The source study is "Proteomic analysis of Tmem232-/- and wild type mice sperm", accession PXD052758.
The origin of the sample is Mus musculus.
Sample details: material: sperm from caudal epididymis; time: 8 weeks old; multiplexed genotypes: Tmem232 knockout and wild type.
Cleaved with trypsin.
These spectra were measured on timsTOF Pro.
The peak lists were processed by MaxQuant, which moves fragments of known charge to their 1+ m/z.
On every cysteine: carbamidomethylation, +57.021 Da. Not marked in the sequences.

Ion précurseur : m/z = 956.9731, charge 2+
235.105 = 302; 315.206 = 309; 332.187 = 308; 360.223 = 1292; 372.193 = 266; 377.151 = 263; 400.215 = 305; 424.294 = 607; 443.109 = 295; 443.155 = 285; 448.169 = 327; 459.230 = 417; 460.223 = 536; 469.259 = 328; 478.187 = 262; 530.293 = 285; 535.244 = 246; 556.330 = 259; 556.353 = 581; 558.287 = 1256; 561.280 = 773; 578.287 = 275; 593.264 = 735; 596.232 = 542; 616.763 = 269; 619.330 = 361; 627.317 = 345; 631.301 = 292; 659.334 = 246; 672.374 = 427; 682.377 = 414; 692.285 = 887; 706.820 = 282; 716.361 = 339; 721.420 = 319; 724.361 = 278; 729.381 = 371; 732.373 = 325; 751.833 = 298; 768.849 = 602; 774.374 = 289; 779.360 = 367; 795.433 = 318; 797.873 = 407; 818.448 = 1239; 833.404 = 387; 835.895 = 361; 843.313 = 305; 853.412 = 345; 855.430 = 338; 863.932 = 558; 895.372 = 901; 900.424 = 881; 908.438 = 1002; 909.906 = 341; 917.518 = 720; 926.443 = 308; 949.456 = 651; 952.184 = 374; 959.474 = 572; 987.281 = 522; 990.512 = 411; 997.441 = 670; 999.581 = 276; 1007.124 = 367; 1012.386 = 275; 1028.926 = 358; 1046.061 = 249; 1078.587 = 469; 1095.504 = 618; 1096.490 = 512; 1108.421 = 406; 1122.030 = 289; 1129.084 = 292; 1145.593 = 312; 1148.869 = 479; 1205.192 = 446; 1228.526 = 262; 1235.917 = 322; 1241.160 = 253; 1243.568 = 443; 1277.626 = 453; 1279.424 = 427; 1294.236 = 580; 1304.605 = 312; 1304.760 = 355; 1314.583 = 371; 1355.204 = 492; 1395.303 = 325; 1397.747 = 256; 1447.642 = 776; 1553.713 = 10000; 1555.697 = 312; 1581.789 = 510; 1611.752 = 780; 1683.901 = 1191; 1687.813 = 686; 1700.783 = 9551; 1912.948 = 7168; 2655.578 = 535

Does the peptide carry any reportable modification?
The answer is no.

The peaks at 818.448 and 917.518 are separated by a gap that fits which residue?
The match is valine (V): gap 99.070, residue mass 99.068.

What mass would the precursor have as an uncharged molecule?
Neutral mass: 1911.932 Da; formula: (m/z − 1.00728) × 2.

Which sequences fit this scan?
IVFPVDFVTGDKFDENA
Certainty: almost certain

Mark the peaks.
b3 360.22; y4 448.17; b5 556.35; y14-NH3 2+ 768.85; b7 818.45; b15 2+ 855.43; y8 895.37; y16 2+ 900.42; b8 917.52; y10 1095.50; y14 1553.71; y15 1700.78; parent 1912.95

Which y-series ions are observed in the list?
y4, y8, y10, y14, y15 and y16.

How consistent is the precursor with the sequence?
The calculated m/z is 956.9700, so the error is +3.2 ppm.

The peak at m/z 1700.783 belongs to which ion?
Ion y15 is the peak at m/z 1700.783: the last 15 residues (FPVDFVTGDKFDENA), charge 1+.

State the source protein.
Phosphoglycerate kinase 2 (Pgk2, P09041), residues 280 to 296.